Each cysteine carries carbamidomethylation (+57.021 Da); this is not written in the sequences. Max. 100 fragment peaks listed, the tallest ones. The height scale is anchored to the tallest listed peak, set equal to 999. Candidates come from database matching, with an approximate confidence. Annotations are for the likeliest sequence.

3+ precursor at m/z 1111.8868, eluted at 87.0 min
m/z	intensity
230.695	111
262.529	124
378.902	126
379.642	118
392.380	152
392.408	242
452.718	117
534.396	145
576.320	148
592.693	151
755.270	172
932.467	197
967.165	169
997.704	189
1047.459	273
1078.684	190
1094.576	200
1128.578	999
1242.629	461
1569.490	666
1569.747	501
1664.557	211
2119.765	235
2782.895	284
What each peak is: 932.467 = y7, 1128.578 = y9, 1242.629 = y10, 1047.459 = b10
Rank 1: ADGNFEVTNVPSGSYIVEVINPVYYFQGVR
Confidence: 0.60
Other contenders: none of these (0.40)
Precursor neutral mass: 3332.639 Da

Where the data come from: Material from Schistosoma mansoni was analysed. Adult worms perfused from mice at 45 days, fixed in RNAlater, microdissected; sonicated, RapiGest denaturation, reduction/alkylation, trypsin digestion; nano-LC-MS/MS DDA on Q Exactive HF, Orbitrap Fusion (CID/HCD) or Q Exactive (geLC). Sample conditions: material: esophageal fragment; time: adult, 45 days after mouse infection. Proteolysis: trypsin.